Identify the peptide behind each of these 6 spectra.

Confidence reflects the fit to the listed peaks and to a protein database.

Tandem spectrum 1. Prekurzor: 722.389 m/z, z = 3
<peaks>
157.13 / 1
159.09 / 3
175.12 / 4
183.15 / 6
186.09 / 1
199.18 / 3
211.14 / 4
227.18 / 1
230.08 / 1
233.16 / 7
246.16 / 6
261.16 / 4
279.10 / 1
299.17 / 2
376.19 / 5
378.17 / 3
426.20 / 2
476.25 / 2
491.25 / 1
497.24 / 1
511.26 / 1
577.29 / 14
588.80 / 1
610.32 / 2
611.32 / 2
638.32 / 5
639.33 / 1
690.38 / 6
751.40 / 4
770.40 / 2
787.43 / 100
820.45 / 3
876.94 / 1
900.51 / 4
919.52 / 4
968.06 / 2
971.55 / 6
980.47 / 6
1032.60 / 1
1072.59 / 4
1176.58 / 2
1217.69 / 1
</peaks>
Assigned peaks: 175.12 y(1) | 183.15 int(IP-28) | 211.14 int(IP) | 230.08 int(ND) | 233.16 a(2) | 246.16 y(2) | 261.16 b(2) | 279.10 int(DY) | 376.19 b(3) | 378.17 int(DYV) | 476.25 y(4) | 491.25 int(DYVI) | 577.29 y(5) | 610.32 a(5) | 638.32 b(5) | 690.38 y(6) | 751.40 b(6) | 770.40 y(7)-17 | 787.43 y(7) | 900.51 y(8) | 971.55 y(9) | 980.47 b(8) | 1072.59 y(10) | 1176.58 b(10)-18
ID: LFDYVINDLTAIPITTEAR
Est. probability: 0.99

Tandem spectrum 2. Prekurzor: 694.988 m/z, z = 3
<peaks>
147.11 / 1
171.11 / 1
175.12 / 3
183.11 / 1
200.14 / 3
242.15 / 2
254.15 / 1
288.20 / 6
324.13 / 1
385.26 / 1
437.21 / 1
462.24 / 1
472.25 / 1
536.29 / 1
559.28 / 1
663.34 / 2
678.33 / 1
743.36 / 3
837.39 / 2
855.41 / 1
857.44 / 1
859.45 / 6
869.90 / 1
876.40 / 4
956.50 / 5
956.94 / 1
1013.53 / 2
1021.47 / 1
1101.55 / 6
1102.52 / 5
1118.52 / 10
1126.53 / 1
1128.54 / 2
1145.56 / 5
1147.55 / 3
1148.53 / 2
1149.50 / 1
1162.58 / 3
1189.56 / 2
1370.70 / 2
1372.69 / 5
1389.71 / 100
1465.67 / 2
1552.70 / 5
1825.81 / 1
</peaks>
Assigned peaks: 171.11 b(2) | 175.12 y(1) | 288.20 y(2) | 869.90 y(16)^2+ | 956.94 y(18)^2+ | 1147.55 y(11) | 1465.67 y(14) | 1552.70 y(15) | 1825.81 y(17)
ID: GLSSWSGTC[Carbamidomethyl]TTDKGDGNALR
Est. probability: 0.90

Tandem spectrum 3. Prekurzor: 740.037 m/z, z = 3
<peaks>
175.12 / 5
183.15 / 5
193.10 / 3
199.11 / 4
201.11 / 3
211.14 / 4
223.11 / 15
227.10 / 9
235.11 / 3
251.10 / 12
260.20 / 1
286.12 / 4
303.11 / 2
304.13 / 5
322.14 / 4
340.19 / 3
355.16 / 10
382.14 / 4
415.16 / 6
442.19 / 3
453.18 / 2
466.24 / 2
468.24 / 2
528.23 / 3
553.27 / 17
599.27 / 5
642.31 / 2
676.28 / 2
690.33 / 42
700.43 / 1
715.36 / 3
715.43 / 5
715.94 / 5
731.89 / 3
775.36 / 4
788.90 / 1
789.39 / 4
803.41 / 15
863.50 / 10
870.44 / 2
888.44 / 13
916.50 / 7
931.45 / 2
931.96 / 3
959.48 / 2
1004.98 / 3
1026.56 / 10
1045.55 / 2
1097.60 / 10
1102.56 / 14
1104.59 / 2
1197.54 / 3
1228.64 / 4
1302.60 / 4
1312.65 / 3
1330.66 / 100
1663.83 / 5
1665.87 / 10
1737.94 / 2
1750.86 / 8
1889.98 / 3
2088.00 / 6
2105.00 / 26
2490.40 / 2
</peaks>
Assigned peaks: 175.12 y(1) | 183.15 a(2) | 199.11 int(PE-28) | 211.14 b(2) | 223.11 int(SY-28) | 227.10 int(PE) | 235.11 int(SF) | 251.10 int(SY) | 286.12 int(PMG) | 304.13 int(SSF-18) | 322.14 int(SSF) | 340.19 b(3) | 355.16 int(PEQ) | 415.16 int(PMGE) | 442.19 int(PEQS) | 466.24 y(3) | 468.24 b(4) | 553.27 y(4) | 642.31 b(6) | 690.33 y(5) | 788.90 y(13)^2+ | 803.41 y(6) | 870.44 b(8)-18 | 888.44 b(8) | 916.50 y(7) | 931.45 y(16)-17^2+ | 931.96 y(16)-17^2+ M+1 | 1045.55 y(8) | 1102.56 y(9) | 1302.60 b(12) | 1312.65 y(11)-18 | 1330.66 y(11) | 1663.83 y(14) | 1750.86 y(15) | 2088.00 y(18)-17 | 2105.00 y(18)
ID: LPEQSSFVPMGELIHSYQR
Est. probability: 0.99

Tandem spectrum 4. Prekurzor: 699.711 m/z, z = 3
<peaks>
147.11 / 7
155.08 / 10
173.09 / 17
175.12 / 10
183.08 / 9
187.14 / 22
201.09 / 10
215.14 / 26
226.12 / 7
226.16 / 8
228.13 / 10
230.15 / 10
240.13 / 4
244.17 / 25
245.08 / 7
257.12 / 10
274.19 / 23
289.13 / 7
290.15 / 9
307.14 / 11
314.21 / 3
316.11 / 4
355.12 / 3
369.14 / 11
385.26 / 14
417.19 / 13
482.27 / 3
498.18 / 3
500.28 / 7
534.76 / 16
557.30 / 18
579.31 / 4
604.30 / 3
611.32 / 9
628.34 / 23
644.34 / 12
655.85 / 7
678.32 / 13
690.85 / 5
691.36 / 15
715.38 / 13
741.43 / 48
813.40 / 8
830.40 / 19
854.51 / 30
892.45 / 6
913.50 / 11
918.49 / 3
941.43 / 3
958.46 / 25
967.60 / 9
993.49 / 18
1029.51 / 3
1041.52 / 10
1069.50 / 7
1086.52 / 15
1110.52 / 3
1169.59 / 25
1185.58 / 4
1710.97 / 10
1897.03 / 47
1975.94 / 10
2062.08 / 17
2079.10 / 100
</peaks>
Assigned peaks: 147.11 y(1) | 173.09 a(2) | 183.08 b(2)-18 | 201.09 b(2) | 226.16 y(2)-18 | 244.17 y(2) | 316.11 int(ADE) | 369.14 b(4)-18 | 482.27 y(4)-18 | 498.18 b(5)-18 | 500.28 y(4) | 611.32 y(5)-17 | 628.34 y(5) | 741.43 y(6) | 854.51 y(7) | 913.50 y(15)^2+ | 967.60 y(8) | 1710.97 y(14) | 1897.03 y(16)
ID: EAADEEKKTQLLLQQQPK
Est. probability: 0.99

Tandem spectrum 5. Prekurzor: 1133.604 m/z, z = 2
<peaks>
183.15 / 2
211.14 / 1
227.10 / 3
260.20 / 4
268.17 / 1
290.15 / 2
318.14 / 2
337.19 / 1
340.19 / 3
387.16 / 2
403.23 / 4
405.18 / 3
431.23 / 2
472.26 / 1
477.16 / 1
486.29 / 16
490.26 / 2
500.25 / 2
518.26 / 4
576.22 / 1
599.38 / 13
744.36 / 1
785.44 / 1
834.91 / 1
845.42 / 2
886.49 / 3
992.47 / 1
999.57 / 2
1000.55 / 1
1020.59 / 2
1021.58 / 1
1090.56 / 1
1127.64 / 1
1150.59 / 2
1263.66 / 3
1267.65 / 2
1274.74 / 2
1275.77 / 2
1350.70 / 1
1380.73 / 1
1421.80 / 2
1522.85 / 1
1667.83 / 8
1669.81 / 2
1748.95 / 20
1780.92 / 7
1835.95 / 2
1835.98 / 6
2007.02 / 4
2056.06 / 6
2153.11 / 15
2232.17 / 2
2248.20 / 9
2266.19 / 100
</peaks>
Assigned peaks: 183.15 a(2) | 211.14 b(2) | 227.10 int(PE) | 260.20 y(2) | 268.17 b(3) | 318.14 int(PGY) | 340.19 int(LPE) | 403.23 a(4) | 405.18 int(PGYS) | 431.23 b(4) | 486.29 y(4) | 490.26 a(5) | 500.25 b(5)-18 | 518.26 b(5) | 599.38 y(5) | 744.36 b(7) | 785.44 y(7) | 886.49 y(8) | 992.47 b(9) | 999.57 y(9) | 1267.65 b(11) | 1274.74 y(11) | 1380.73 b(12) | 1421.80 y(12) | 1522.85 y(13) | 1667.83 b(15) | 1748.95 y(15) | 1780.92 b(16) | 1835.98 y(16) | 2007.02 b(18) | 2056.06 y(18) | 2153.11 y(19) | 2266.19 precursor
ID: LPGYSPETFFKLTADLPELK
Est. probability: 0.99

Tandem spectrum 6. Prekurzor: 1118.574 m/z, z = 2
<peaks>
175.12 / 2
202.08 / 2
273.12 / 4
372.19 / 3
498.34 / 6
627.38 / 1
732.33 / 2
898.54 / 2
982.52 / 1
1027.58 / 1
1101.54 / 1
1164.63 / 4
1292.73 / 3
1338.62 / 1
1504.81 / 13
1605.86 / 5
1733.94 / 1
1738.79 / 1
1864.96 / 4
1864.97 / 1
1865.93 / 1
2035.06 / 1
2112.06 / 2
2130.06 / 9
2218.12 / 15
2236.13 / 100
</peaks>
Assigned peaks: 175.12 y(1) | 202.08 b(2) | 273.12 b(3) | 372.19 b(4) | 498.34 y(4) | 627.38 y(5) | 732.33 b(7) | 898.54 y(8) | 982.52 y(17)^2+ | 1027.58 y(9) | 1164.63 y(10) | 1292.73 y(11) | 1504.81 y(13) | 1605.86 y(14) | 1738.79 b(16) | 1864.96 y(16) | 2035.06 y(18) | 2236.13 precursor
ID: NSAVMQTPDKHESALEPLLR
Est. probability: 0.99

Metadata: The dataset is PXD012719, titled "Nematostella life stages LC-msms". The sample under study is from Nematostella vectensis. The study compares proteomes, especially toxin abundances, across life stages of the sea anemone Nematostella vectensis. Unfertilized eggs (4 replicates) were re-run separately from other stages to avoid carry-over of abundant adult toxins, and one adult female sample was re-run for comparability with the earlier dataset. The sample was digested using trypsin. Source instrument: Q Exactive. Processing: isotope clusters collapsed and converted to charge 1; other peaks left as measured.